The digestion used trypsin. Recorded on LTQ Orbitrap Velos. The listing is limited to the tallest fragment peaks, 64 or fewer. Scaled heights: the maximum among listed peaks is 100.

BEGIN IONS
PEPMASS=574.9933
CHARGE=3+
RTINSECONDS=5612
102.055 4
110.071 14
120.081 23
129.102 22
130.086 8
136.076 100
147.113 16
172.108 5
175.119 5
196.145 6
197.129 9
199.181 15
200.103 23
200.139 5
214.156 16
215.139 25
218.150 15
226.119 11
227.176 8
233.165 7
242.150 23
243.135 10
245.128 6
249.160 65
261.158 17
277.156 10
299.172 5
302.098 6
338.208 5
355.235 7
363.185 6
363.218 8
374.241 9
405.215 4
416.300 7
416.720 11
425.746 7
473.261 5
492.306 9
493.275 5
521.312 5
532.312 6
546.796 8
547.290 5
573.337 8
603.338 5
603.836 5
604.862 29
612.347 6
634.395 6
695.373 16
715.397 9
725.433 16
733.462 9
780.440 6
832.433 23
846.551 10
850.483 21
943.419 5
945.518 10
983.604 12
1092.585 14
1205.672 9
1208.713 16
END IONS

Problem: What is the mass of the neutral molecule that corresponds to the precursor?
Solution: A neutral mass of 1721.958 Da follows from (m/z − 1.00728) × 3.

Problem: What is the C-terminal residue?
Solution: Residue: lysine (K).

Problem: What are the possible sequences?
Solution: YLQIIFLHYNSIAK (prob. 99%)

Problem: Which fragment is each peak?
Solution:
136.076,Imm-Y
249.160,a2
242.150,int. LQ
120.081,Imm-F
832.433,y7
129.102,y1-H2O
695.373,y6
147.113,y1
214.156,int. LQ-CO
199.181,int. II-CO
218.150,y2
1092.585,y9
110.071,Imm-H
416.720,y7^2
277.156,b2
945.518,y8
374.241,int. IIF
715.397,y12-NH3^2
1205.672,y10
546.796,y9^2
227.176,int. II
130.086,y1-NH3
355.235,int. LQI
532.312,y5
603.836,y10^2 M+1
200.139,y2-H2O
603.338,y10^2
473.261,y8^2
405.215,b3

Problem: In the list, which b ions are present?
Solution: b2 and b3.

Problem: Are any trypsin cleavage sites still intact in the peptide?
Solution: Zero.

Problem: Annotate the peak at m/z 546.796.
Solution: The peak at m/z 546.796 belongs to y9^2, i.e. the last 9 residues (FLHYNSIAK), charge 2+.

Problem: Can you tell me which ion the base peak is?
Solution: Assignment for m/z 136.076: Imm-Y, i.e. the immonium ion of tyrosine.